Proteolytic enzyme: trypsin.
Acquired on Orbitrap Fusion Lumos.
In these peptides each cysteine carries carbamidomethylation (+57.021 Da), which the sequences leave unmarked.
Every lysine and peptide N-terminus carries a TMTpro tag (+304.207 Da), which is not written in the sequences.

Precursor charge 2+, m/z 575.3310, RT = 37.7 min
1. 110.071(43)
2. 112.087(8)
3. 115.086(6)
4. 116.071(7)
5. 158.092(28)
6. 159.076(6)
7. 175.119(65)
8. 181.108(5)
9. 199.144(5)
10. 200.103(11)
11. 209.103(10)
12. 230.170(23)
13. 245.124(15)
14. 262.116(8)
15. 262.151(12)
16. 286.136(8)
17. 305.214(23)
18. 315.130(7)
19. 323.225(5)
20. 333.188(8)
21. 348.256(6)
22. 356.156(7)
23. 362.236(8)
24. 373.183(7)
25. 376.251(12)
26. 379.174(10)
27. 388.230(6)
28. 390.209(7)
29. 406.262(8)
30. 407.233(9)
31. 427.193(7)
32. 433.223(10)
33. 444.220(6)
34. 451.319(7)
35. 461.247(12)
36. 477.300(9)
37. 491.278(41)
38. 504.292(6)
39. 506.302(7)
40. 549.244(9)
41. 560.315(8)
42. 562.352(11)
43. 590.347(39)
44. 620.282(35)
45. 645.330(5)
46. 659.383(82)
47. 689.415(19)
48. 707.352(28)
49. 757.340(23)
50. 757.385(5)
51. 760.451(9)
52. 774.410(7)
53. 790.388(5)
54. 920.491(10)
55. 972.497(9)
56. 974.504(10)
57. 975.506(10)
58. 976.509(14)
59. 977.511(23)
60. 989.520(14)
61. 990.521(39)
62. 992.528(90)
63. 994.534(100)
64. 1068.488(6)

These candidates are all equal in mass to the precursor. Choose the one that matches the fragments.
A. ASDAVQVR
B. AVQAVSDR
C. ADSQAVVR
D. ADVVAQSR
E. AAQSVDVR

D = ADVVAQSR. b and y ions matched to peaks: 3 for A, 3 for B, 5 for C, 12 for D and 3 for E.

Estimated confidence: confident
Peak labels: imm R-NH3 (112.087) | y1-NH3 (158.092) | y1 (175.119) | y2-NH3 (245.124) | y2 (262.151) | tag ion (305.214) | a1 (348.256) | y3-NH3 (373.183) | b1 (376.251) | y3 (390.209) | y4-NH3 (444.220) | y4 (461.247) | b2 (491.278) | y5 (560.315) | a3 (562.352) | b3 (590.347) | y6 (659.383) | b4 (689.415) | y7-NH3 (757.385) | b5 (760.451) | y7 (774.410)